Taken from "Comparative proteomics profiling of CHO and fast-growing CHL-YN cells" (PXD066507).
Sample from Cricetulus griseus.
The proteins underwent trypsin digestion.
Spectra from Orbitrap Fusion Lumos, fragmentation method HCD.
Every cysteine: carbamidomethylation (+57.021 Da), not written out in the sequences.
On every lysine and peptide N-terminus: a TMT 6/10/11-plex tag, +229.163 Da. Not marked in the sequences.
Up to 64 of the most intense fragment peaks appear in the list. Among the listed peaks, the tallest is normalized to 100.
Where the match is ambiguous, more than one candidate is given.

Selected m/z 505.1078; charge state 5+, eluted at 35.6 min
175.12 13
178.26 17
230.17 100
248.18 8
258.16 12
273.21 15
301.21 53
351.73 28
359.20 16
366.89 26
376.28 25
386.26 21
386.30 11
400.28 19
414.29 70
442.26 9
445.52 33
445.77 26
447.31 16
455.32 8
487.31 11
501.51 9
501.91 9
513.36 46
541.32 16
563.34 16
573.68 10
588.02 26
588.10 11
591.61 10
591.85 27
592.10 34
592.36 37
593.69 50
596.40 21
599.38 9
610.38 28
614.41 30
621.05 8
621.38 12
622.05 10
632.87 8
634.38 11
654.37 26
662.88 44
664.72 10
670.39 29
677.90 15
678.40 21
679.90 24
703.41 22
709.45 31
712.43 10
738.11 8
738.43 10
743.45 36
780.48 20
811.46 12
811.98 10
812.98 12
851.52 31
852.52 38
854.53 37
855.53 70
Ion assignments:
mz,ion
175.12,y(1)+ +R
359.20,y(3)+ +PS
258.16,y(4)++ +R
366.89,y(7)+++ +KPE
662.88,y(9)++ +PE
442.26,y(9)+++
593.69,y(11)+++ +PK
670.39,y(13)+++ +TE
703.41,y(14)+++ +V
301.21,b(1)+ +A
414.29,b(2)+ +I
513.36,b(3)+ +V
614.41,b(4)+ +T
743.45,b(5)+ +E
599.38,b(7)++ +PK
712.43,b(9)++ +PE
541.32,y(7)-NH3++
654.37,y(9)-NH3++
596.40,b(4)-H2O+
273.21,a(1)+
386.30,a(2)+
501.51,p-H2O^5
230.17,whole tag
ID: AIVTEPKPEKPERPSR
ID confidence: 99%
Also possible: none
Modified residues: only the fixed ones; Theoretical neutral mass: 2520.4996 Da; Mass error: +1.2 ppm; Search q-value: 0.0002; Species: Cricetulus griseus; Neutral mass: 2520.503 Da; Residues whose order the peaks leave open: P6-K7, P8-E9, K10-E12, P14-S15